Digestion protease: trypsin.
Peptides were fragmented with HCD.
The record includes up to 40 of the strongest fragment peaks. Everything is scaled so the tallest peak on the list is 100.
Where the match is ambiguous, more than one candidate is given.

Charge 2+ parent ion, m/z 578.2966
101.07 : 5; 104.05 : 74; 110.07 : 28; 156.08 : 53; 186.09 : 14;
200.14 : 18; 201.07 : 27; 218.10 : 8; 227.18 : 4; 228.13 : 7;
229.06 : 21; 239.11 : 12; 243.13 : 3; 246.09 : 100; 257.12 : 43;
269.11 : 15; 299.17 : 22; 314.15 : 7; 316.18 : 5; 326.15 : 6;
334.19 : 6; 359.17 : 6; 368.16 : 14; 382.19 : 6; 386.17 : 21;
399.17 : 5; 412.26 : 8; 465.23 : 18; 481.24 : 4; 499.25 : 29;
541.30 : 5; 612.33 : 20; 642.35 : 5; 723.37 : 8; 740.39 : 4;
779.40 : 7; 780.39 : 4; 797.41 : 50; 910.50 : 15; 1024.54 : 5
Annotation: {"156.08": "y1", "257.12": "y2", "386.17": "y3", "499.25": "y4", "612.33": "y5", "740.39": "y6", "797.41": "y7", "910.50": "y8", "1024.54": "y9", "246.09": "b2", "359.17": "b3", "239.11": "y2-H2O", "368.16": "y3-H2O", "481.24": "y4-H2O", "723.37": "y6-NH3", "779.40": "y7-H2O", "780.39": "y7-NH3", "229.06": "b2-NH3", "399.17": "b4-NH3", "218.10": "a2", "186.09": "int. GQ", "200.14": "int. NI-CO", "227.18": "int. IL", "228.13": "int. NI", "243.13": "int. LE", "299.17": "int. IGQ", "412.26": "int. IGQI", "101.07": "imm. Q", "104.05": "imm. M", "110.07": "imm. H"}
Peptide candidates:
1. MNIGQILETH [99%]
Modified residues: none; Molecular formula: C49H82N14O16S; Mass error: +2.8 ppm; Backbone bonds with an ion: 9 of 9; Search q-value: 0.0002; Peptide ends: one end was not made by the enzyme